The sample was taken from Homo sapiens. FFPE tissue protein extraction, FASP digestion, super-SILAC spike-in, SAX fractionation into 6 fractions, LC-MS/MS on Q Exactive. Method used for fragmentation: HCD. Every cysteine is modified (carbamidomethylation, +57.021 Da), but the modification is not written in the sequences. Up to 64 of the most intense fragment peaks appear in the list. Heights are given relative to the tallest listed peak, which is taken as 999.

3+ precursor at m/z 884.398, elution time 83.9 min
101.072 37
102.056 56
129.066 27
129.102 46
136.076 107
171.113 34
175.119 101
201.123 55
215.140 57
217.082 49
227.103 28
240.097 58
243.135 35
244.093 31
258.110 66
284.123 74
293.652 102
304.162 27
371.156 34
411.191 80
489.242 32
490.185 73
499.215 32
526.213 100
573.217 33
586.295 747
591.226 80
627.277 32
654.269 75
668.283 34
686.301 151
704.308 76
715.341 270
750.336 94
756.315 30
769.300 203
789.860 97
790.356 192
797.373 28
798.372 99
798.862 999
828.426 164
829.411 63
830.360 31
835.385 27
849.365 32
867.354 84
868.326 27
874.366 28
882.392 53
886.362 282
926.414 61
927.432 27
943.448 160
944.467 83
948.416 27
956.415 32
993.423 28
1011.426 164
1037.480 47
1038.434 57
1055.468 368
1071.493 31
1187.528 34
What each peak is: 101.07 = imm. Q | 102.06 = imm. E | 171.11 = b2 | 175.12 = y1 | 215.14 = int. IE-CO | 217.08 = int. ES | 227.10 = int. EP | 240.10 = int. QE-H2O | 243.14 = int. IE | 244.09 = int. N(deam)Q | 258.11 = int. QE | 284.12 = int. PGE | 293.65 = y5++ | 304.16 = y2 | 371.16 = int. PGES | 411.19 = int. PPTD | 489.24 = y4 | 499.22 = int. PGESQ | 526.21 = int. PPTDN(deam) | 586.30 = y5 | 627.28 = int. PGESQQ | 654.27 = int. PPTDN(deam)Q | 715.34 = y6 | 750.34 = y13++ | 789.86 = y14-H2O++ | 790.36 = y14-NH3++ | 797.37 = b8 | 798.86 = y14++ | 828.43 = y7 | 926.41 = b9 | 943.45 = y8 | 1038.43 = b10-NH3 | 1055.47 = b10
Suggested sequence: VAPGESQQEEPPTDN(deam)QDIEPGQER
P(correct): 75%
Runners-up: VAPGESQQEEPPTDNQ(deam)DIEPGQER - 20%
The site of the modification is ambiguous.
Source protein: P antigen family member 4 (PAGE4, O60829); Residues: 25-48; Observed mass: 2650.172 Da